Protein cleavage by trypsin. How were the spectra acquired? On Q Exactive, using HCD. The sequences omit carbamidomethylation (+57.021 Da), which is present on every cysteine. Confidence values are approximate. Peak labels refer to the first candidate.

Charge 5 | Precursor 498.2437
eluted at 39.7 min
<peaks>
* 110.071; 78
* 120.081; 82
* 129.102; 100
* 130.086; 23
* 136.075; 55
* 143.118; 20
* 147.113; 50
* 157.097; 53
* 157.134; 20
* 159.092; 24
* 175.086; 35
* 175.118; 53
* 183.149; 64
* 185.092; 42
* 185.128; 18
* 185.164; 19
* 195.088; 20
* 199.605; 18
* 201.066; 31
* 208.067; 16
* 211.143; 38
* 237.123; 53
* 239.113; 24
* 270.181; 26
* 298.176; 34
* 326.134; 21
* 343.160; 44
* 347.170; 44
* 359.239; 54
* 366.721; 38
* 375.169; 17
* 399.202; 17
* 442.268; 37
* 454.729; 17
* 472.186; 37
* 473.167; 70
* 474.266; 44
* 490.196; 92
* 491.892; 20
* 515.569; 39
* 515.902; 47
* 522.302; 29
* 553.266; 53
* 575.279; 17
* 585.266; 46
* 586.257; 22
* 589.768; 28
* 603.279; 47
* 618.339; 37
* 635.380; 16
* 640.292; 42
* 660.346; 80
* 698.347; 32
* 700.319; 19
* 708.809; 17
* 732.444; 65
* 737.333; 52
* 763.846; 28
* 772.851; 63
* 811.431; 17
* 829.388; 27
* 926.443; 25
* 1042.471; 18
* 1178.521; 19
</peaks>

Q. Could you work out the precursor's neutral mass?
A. Neutral mass: 2486.182 Da; formula: (m/z − 1.00728) × 5.

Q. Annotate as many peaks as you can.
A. 175.12 y1, 359.24 y3, 474.27 y4, 660.35 y5, 399.20 y6(2+), 926.44 y7, 1178.52 y9, 589.77 y9(2+), 640.29 y10(2+), 737.33 y12(2+), 491.89 y12(3+), 772.85 y13(2+), 515.57 y13(3+), 829.39 y14(2+), 553.27 y14(3+), 343.16 b3, 490.20 b4, 603.28 b5, 763.85 y13-H2O(2+), 326.13 b3-NH3, 472.19 b4-H2O, 473.17 b4-NH3, 585.27 b5-H2O, 586.26 b5-NH3, 129.10 internal GV-CO, 157.10 internal GV, 157.13 internal LA-CO, 185.13 internal LA, 195.09 internal GH, 239.11 internal HT, 270.18 internal GVI, 110.07 H immonium, 159.09 W immonium, 515.90 y13(3+) M+1

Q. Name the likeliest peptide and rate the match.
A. QDVM(ox)LAGVIAGHTHDEHWDLAR (confidence 99%)

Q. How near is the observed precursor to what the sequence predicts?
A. By calculation the m/z is 498.2425, which means an error of +2.4 ppm.

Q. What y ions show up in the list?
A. y1, y3, y4, y5, y6, y7, y9, y10, y12, y13 and y14.